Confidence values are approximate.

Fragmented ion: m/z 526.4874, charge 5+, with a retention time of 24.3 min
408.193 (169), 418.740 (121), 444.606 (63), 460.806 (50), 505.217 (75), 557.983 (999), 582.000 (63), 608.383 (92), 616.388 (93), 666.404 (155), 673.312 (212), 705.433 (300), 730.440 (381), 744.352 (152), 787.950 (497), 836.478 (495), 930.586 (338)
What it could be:
#1 SSKDSPAAAAAPDGATATKPKPPPIGPK (fairly confident)
PTMs: none
Molecular formula: C115H190N32O38
Calculated mass: 2627.3919 Da
Precursor error: +3.3 ppm
Matched intensity: 92%
Bonds covered: 11 of 27
Neutral mass: 2627.401 Da
Specificity: one end was not made by the enzyme
Residues whose order the peaks leave open: S1-S5, P6-A7, G14-A15, T16-K19, P20-K21, P23-K28
What each peak is: y6 at 608.383, y7 at 705.433, y9 at 930.586, y13++ at 666.404, y13+++ at 444.606, y15++ at 730.440, y16++ at 787.950, y17++ at 836.478, y17+++ at 557.983, b5 at 505.217, b7 at 673.312, b8 at 744.352, b9++ at 408.193

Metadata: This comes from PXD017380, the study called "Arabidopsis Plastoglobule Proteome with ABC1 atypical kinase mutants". Sampled organism(s): Arabidopsis thaliana. Experimental condition: strain: Col-0; time: 2.5 weeks growth; medium: soil, 16 hour photoperiod. Digestion: trypsin. Acquisition was done on Q Exactive.